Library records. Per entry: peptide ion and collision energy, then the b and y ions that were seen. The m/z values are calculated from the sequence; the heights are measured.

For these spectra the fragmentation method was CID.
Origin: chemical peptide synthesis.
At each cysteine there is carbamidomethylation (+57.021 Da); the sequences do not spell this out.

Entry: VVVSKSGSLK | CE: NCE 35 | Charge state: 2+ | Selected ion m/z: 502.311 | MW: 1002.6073
mz | Int. | assignment
:-: | :-: | :-:
147.113 | 1 | y1
199.144 | 25 | b2
246.145 | 1 | y5^2+
257.173 | 1 | b5^2+
260.197 | 1 | y2
298.213 | 5 | b3
310.192 | 2 | y6^2+
329.200 | 1 | b7^2+
347.229 | 1 | y3
353.708 | 3 | y7^2+
385.245 | 3 | b4
403.243 | 100 | y8^2+
429.258 | 1 | b9^2+
452.777 | 27 | y9^2+
491.282 | 16 | y5
513.340 | 1 | b5
600.372 | 2 | b6
619.377 | 9 | y6
657.393 | 1 | b7
706.409 | 38 | y7
744.425 | 1 | b8
805.478 | 69 | y8
857.509 | 3 | b9
904.546 | 1 | y9

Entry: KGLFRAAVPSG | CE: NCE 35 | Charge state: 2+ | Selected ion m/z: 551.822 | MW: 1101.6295
mz | Int. | assignment
:-: | :-: | :-:
163.071 | 1 | y2
186.124 | 1 | b2
260.124 | 45 | y3
299.208 | 1 | b3
301.692 | 1 | b5^2+
329.188 | 1 | y7^2+
337.211 | 1 | b6^2+
359.193 | 5 | y4
372.729 | 1 | b7^2+
402.722 | 1 | y8^2+
422.264 | 10 | b8^2+
430.230 | 1 | y5
446.276 | 1 | b4
459.264 | 1 | y9^2+
470.790 | 13 | b9^2+
501.267 | 1 | y6
514.306 | 14 | b10^2+
602.377 | 1 | b5
657.368 | 2 | y7
673.414 | 1 | b6
744.452 | 8 | b7
804.436 | 3 | y8
843.520 | 100 | b8
917.520 | 2 | y9
940.573 | 1 | b9
974.542 | 22 | y10

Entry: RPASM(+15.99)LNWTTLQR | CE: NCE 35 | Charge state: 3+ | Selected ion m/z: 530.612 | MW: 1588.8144
mz | Int. | assignment
:-: | :-: | :-:
152.092 | 1 | y2^2+
175.119 | 5 | y1
208.634 | 1 | y3^2+
254.161 | 2 | b2
259.158 | 3 | y4^2+
280.136 | 1 | b5^2+
303.178 | 9 | y2
309.682 | 7 | y5^2+
325.198 | 2 | b3
336.679 | 8 | b6^2+
393.700 | 62 | b7^2+
402.722 | 16 | y6^2+
412.230 | 3 | b4
416.262 | 19 | y3
459.743 | 10 | y7^2+
486.740 | 100 | b8^2+
516.285 | 10 | y8^2+
517.309 | 75 | y4
537.263 | 9 | b9^2+
559.266 | 14 | b5
587.787 | 18 | b10^2+
589.803 | 4 | y9^2+
618.357 | 62 | y5
633.319 | 5 | y10^2+
644.329 | 16 | b11^2+
672.350 | 14 | b6
708.359 | 22 | b12^2+
717.364 | 2 | y12^2+
786.393 | 25 | b7
804.436 | 33 | y6
918.479 | 6 | y7
972.472 | 4 | b8
1031.563 | 1 | y8
1073.520 | 1 | b9
1174.567 | 1 | b10
1178.599 | 1 | y9

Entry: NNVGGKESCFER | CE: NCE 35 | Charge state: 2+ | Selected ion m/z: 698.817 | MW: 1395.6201
mz | Int. | assignment
:-: | :-: | :-:
229.093 | 13 | b2
285.653 | 1 | b6^2+
304.162 | 3 | y2
328.162 | 17 | b3
350.175 | 1 | b7^2+
385.183 | 2 | b4
414.171 | 1 | y6^2+
442.204 | 2 | b5
451.230 | 4 | y3
478.219 | 1 | y7^2+
506.729 | 3 | y8^2+
535.240 | 14 | y9^2+
547.240 | 1 | b10^2+
570.299 | 3 | b6
584.774 | 51 | y10^2+
611.261 | 8 | y4
641.796 | 21 | y11^2+
698.293 | 1 | y5
786.374 | 1 | b8
827.335 | 50 | y6
946.405 | 1 | b9
955.430 | 10 | y7
1012.452 | 21 | y8
1069.473 | 100 | y9
1093.473 | 1 | b10
1168.542 | 13 | y10
1222.516 | 6 | b11
1282.584 | 1 | y11

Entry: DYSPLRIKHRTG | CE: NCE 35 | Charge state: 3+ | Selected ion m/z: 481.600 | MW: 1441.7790
mz | Int. | assignment
:-: | :-: | :-:
167.098 | 1 | y3^2+
177.087 | 1 | y2
235.627 | 4 | y4^2+
279.098 | 10 | b2
299.675 | 1 | y5^2+
333.188 | 1 | y3
356.217 | 1 | y6^2+
366.130 | 5 | b3
434.267 | 3 | y7^2+
463.182 | 8 | b4
470.247 | 17 | y4
487.277 | 1 | b8^2+
490.809 | 1 | y8^2+
539.336 | 100 | y9^2+
576.266 | 1 | b5
582.852 | 96 | y10^2+
598.342 | 2 | y5
664.383 | 2 | y11^2+
684.381 | 2 | b11^2+
711.426 | 1 | y6
732.367 | 1 | b6
845.452 | 1 | b7
867.527 | 1 | y7
973.547 | 1 | b8
980.611 | 1 | y8

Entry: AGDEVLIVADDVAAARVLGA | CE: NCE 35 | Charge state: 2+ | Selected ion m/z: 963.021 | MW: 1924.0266
mz | Int. | assignment
:-: | :-: | :-:
359.229 | 7 | y4
373.135 | 2 | b4
472.204 | 5 | b5
515.330 | 41 | y5
529.285 | 1 | y11^2+
585.288 | 14 | b6
586.367 | 34 | y6
614.338 | 1 | y13^2+
657.404 | 48 | y7
698.372 | 28 | b7
727.422 | 12 | y15^2+
728.441 | 43 | y8
776.956 | 21 | y16^2+
783.910 | 100 | b16^2+
797.440 | 37 | b8
827.510 | 8 | y9
833.444 | 57 | b17^2+
841.478 | 5 | y17^2+
868.477 | 34 | b9
889.986 | 80 | b18^2+
918.497 | 13 | b19^2+
927.502 | 1 | y19^2+
942.537 | 11 | y10
983.504 | 7 | b10
1057.564 | 33 | y11
1098.531 | 9 | b11
1128.601 | 58 | y12
1197.600 | 25 | b12
1227.669 | 49 | y13
1268.637 | 35 | b13
1339.674 | 25 | b14
1340.753 | 27 | y14
1410.711 | 36 | b15
1453.837 | 10 | y15
1552.906 | 1 | y16
1566.812 | 30 | b16
1665.881 | 18 | b17
1681.948 | 1 | y17

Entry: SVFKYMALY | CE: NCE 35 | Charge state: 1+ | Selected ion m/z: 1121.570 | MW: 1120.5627
mz | Int. | assignment
:-: | :-: | :-:
334.176 | 1 | b3
366.202 | 2 | y3
462.271 | 3 | b4
497.243 | 1 | y4
625.334 | 11 | b5
660.306 | 1 | y5
756.375 | 15 | b6
788.401 | 4 | y6
827.412 | 27 | b7
935.470 | 6 | y7
940.496 | 100 | b8
1034.538 | 1 | y8